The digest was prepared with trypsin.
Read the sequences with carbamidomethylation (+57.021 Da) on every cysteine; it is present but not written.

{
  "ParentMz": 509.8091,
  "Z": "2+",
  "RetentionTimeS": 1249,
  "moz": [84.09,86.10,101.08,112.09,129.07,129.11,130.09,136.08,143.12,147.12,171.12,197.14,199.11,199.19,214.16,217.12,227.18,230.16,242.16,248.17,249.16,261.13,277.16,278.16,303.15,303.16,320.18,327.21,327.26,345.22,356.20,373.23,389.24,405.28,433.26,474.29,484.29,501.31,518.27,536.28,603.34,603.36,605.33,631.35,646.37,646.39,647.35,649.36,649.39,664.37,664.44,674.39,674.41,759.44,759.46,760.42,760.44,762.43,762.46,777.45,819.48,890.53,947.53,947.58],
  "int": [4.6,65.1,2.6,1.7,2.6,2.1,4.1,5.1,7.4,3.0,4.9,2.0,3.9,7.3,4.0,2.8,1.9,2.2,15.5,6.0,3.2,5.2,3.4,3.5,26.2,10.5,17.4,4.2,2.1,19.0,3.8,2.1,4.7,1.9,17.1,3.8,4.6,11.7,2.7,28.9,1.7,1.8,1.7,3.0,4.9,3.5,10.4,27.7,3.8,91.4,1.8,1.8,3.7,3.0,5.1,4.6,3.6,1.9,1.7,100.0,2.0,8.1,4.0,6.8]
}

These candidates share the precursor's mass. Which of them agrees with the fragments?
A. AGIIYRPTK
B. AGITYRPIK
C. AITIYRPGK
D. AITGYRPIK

The answer is A.

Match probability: 0.99
Fragment ions:
ion	m/z
y4-H2O++	242.16
y3	345.22
y6++	389.24
y8++	474.29
y4-NH3	484.29
y4	501.31
YRPT internal	518.27
y5-H2O	646.37
y5-NH3	647.35
y5	664.37
b6	674.39
y6-H2O	759.46
y6-NH3	760.44
y6	777.45
y7	890.53
y8	947.58